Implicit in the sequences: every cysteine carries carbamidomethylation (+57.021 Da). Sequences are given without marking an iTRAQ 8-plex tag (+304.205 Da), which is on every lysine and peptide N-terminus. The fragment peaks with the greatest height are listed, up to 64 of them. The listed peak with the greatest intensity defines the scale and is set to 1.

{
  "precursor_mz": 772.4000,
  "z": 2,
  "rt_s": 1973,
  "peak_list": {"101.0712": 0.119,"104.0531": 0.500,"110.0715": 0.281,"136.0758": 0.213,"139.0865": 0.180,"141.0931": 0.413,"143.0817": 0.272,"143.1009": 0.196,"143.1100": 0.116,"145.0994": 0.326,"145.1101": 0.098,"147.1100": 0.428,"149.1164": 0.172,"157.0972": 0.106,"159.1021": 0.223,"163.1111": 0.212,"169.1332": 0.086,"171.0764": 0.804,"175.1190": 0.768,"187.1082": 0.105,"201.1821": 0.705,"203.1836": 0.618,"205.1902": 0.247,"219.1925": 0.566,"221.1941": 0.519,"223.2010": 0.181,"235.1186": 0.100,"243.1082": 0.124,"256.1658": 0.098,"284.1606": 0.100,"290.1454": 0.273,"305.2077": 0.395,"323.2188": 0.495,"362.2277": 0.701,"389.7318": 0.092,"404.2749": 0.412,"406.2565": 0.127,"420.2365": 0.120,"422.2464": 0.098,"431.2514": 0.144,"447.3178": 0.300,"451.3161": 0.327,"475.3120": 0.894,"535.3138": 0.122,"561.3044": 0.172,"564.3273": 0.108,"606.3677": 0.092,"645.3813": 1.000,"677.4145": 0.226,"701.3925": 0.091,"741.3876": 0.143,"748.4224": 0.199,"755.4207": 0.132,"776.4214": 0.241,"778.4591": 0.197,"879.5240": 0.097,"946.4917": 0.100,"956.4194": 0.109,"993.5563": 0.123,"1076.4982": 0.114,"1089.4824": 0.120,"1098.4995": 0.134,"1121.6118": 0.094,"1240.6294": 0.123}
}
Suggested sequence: TGTLTTNQMSVS (fair, 80%) or other (speculative, 20%)
Peak identities:
* 101.07 = Imm-Q
* 104.05 = Imm-M
* 187.11 = y2-H2O
* 406.26 = b1
* 564.33 = b3
* 677.41 = b4
* 778.46 = b5
* 879.52 = b6
* 993.56 = b7
* 1121.61 = b8

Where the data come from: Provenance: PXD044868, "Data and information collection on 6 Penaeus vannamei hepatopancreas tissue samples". Sample from Penaeus vannamei. Recorded for this sample: material: hepatopancreas; treatment: white spot syndrome virus infection; time: 12 h post infection. The peptides come from proteins digested with trypsin. The mass spectrometer used for acquisition was Q Exactive HF.